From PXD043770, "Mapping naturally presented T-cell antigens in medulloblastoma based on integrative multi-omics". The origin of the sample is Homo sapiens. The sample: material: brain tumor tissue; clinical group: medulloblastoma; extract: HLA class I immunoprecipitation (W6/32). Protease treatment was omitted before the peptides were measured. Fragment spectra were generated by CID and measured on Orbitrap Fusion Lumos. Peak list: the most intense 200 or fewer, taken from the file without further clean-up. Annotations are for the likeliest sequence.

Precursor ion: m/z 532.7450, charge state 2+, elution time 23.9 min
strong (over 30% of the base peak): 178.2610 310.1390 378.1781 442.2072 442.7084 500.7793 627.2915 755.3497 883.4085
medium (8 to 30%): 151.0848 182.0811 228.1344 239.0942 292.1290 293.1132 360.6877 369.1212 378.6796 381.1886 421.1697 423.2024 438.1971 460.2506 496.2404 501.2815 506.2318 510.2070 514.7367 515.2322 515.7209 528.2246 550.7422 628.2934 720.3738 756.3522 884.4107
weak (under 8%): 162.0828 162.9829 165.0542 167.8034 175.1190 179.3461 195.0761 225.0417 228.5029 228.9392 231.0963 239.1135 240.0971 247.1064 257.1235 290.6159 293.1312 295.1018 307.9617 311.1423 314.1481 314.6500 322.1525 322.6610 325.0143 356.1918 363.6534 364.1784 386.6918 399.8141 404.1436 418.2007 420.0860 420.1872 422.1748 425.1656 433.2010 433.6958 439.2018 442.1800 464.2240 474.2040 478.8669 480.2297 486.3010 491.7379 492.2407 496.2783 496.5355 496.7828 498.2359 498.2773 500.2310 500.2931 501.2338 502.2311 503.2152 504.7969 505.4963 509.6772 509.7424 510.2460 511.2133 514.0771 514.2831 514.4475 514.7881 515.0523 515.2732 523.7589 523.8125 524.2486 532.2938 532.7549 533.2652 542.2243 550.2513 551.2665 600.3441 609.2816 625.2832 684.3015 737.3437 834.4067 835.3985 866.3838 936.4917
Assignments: y1 at 182.0811, VQ internal at 228.1344, b2 at 239.1135, QQ internal at 257.1235, y2-H2O at 292.1290, y2-NH3 at 293.1132, y2-H2O 13C at 293.1312, y2 at 310.1390, y2 13C at 311.1423, b6++ at 314.1481, b6++ 13C at 314.6500, VQQ internal at 356.1918, b7++ at 378.1781, b7++ 13C at 378.6796, b4 at 381.1886, y3-H2O at 420.1872, y3-NH3 at 421.1697, y3-NH3 13C at 422.1748, b8-H2O++ at 433.2010, b8-NH3++ at 433.6958, y3 at 438.1971, y3 13C at 439.2018, b8++ at 442.2072, b8++ 13C at 442.7084, b5-CH4SO at 464.2240, a5 at 500.2310, b5-H2O at 510.2070, b5-H2O 13C at 511.2133, b5 at 528.2246, b6-H2O at 609.2816, b6 at 627.2915, b6 13C at 628.2934, y5 at 684.3015, b7-H2O at 737.3437, b7 at 755.3497, b7 13C at 756.3522, b8-NH3 at 866.3838, b8 at 883.4085, b8 13C at 884.4107
Top hit: HTAAM(+15.99)VQQY (almost certain, 99%)
PTMs: oxidation on M5; Elemental formula: C45H69N13O15S; Theoretical neutral mass: 1063.4757 Da; Intensity explained: 61%; Bond coverage: 6 of 8; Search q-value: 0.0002; Source protein: Nuclear receptor coactivator 7 (NCOA7, Q8NI08); Residues: 674-682; Protein's organism: Homo sapiens; Neutral mass: 1063.475 Da; Stretches of unproven order: H1-T2